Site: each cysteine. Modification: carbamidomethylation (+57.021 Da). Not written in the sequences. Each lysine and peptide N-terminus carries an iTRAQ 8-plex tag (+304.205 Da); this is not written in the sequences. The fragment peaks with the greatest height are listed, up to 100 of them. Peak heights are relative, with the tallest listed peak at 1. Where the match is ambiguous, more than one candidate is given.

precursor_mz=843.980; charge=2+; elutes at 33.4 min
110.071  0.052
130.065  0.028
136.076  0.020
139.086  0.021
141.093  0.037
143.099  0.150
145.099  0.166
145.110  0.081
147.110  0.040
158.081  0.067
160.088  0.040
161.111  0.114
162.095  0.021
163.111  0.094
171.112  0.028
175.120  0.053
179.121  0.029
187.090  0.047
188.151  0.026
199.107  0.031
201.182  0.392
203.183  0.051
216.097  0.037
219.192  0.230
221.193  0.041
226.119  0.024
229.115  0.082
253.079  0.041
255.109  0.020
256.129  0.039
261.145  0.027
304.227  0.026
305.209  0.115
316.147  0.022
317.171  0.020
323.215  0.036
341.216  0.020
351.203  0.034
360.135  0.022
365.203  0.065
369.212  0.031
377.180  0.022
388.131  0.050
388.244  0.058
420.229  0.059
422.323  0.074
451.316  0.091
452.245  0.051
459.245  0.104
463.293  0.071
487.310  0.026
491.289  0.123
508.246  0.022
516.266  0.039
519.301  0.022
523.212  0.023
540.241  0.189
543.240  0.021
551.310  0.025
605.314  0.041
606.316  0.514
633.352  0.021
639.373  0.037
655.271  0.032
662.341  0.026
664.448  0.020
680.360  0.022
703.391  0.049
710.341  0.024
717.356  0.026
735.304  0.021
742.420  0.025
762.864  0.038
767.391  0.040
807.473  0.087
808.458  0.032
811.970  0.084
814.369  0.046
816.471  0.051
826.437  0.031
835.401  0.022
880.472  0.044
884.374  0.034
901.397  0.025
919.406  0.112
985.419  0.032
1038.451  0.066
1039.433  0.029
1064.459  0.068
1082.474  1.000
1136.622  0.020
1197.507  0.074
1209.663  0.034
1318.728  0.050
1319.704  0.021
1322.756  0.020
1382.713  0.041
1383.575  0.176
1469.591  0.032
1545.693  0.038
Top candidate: M[Oxidation]VSELPAGMK (strong, 90%)
Mods: oxidation on M1
Calculated monoisotopic mass: 1685.9306 Da
Explained intensity: 10%
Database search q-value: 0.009
Protein match: Laminin subunit alpha (C7M84_002668, A0A423TQC0)
Position in protein: 1038-1047
Organism: Penaeus vannamei
Stretches of unproven order: S3-E4, P6-A7, G8-M9
Labelled peaks: cleaved tag 305.209 | y1 451.316 | b1 452.245 | b2 551.310 | y3 639.373 | b4-CH4SO 703.391 | b4 767.391 | y5 807.473 | p-CH4SO++ 811.970 | b5-CH4SO 816.471 | b5 880.472 | y8 1136.622

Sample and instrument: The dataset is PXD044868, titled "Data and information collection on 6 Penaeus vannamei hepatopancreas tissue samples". The sample derives from Penaeus vannamei. The enzyme used for digestion was trypsin. Instrument used: Q Exactive HF.